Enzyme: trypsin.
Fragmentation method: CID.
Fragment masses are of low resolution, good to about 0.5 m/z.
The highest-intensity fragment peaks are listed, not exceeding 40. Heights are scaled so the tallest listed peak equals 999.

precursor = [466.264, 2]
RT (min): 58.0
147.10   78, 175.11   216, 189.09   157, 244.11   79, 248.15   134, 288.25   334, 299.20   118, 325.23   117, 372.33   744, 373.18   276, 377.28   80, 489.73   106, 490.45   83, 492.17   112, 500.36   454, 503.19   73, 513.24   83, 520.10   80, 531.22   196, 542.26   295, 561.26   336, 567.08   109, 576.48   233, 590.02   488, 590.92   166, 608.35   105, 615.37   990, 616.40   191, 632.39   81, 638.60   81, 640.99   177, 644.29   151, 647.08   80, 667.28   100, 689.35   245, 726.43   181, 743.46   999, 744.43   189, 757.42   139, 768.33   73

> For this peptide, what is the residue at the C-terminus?
Arginine, symbol R.

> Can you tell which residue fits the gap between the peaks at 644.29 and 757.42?
Gap of 113.13 observed, consistent with residue mass 113.08 for leucine or isoleucine (L/I).

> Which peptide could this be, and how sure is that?
STQDVLIR, confident, 99%

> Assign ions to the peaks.
* 175.11 = y1
* 189.09 = b2
* 288.25 = y2
* 299.20 = b3-H2O or y5-H2O++
* 372.33 = y6++
* 500.36 = y4
* 503.19 = a5
* 513.24 = b5-H2O
* 531.22 = b5
* 615.37 = y5
* 616.40 = y5 13C
* 644.29 = b6
* 726.43 = y6-NH3
* 743.46 = y6
* 744.43 = y6 13C
* 757.42 = b7

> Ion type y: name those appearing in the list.
y1, y2, y4, y5 and y6.

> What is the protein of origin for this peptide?
Scaffold protein Nfu/NifU N-terminal domain-containing protein (AZI86_07545, A0A150WRD5, Bdellovibrio bacteriovorus), residues 2 to 9; the same sequence is also encoded elsewhere (other genes: 1).

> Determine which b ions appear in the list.
b2, b5, b6 and b7.

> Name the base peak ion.
The ion observed at m/z 743.46 is y6. It represents the last 6 residues (QDVLIR), charge 1+.